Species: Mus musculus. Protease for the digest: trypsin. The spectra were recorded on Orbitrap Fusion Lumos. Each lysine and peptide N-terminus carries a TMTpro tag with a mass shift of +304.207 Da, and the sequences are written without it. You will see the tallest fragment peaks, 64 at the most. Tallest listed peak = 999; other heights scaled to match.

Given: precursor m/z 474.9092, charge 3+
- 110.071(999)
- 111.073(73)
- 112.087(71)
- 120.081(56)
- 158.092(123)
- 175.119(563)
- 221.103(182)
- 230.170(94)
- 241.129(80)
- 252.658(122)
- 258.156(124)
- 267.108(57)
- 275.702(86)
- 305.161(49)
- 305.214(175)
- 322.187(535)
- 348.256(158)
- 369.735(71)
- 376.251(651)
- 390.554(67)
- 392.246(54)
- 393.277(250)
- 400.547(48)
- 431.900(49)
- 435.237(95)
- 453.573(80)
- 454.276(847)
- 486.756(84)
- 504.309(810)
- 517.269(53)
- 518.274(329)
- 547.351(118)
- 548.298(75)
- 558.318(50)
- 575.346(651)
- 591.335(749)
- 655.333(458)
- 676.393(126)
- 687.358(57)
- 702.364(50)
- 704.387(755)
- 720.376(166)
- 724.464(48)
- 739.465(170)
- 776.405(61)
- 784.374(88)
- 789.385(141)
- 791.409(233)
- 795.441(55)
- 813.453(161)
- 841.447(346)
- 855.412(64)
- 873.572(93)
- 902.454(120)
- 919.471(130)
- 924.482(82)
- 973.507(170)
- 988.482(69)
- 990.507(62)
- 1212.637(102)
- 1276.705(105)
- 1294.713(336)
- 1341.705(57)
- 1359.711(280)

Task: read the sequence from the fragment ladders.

Precursor m/z 474.9092 at 3+ works out to 1421.706 Da neutral mass.

b series | from N-terminus | start H+ (1.007):
b1 376.251: +375.244 = A with the terminal +304.21
b2 504.309: +128.058 = Q
b3 575.346: +71.037 = A
b4 704.387: +129.041 = E
b5 841.447: +137.060 = H
b6 988.482: +147.035 = M(+15.99)
Remainder from the last b ion to MH+ minus water: 416.22 = a gap, left open

That gives AQAEHM[Oxidation]<gap 416.22>; these steps do not settle the rest.

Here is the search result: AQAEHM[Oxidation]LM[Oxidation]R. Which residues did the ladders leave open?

Gap 416.22 -> LM[Oxidation]R (416.221)
Its calculated mass is 1421.708 Da, and the precursor gives 1421.706.

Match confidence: 99%
Ions assigned:
110.071,immonium H
111.073,immonium H M+1
112.087,immonium R-NH3
158.092,y1-NH3
175.119,y1
258.156,y2-CH4SO
267.108,EH internal
305.214,whole tag
348.256,a1
376.251,b1
435.237,y3
453.573,precursor-CH4SO^3+
504.309,b2
518.274,y4-CH4SO
547.351,a3
558.318,b3-NH3
575.346,b3
655.333,y5-CH4SO
676.393,a4
687.358,b4-NH3
704.387,b4
784.374,y6-CH4SO
813.453,a5
841.447,b5
855.412,y7-CH4SO
924.482,b6-CH4SO
988.482,b6